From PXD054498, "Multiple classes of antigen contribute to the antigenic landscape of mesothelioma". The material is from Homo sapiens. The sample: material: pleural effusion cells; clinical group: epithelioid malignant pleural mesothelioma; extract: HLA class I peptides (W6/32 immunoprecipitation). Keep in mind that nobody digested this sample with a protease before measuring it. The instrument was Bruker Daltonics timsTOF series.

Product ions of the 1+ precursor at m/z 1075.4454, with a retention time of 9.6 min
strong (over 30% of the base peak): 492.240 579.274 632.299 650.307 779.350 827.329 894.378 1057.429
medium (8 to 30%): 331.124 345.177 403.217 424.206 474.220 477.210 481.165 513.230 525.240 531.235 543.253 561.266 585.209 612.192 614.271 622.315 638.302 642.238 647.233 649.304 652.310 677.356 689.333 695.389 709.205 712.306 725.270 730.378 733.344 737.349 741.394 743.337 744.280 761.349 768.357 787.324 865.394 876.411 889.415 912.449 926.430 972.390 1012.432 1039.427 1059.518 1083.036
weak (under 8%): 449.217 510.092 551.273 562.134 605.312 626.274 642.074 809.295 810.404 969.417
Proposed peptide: FTDKSAEDY
Match confidence: 0.99
Calculated monoisotopic mass: 1074.4506 Da | Bond coverage: 7 of 8 | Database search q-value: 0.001 | Species: Homo sapiens | Observed mass: 1074.438 Da
Fragment ions: int(TDK) at 345.177, b4+ at 492.240, a5+ at 551.273, b5-H2O+ at 561.266, b5+ at 579.274, a6+ at 622.315, b6-H2O+ at 632.299, b6+ at 650.307, y6+ at 712.306, b7+ at 779.350, y7+ at 827.329, b8+ at 894.378, precursor-H2O+ at 1057.429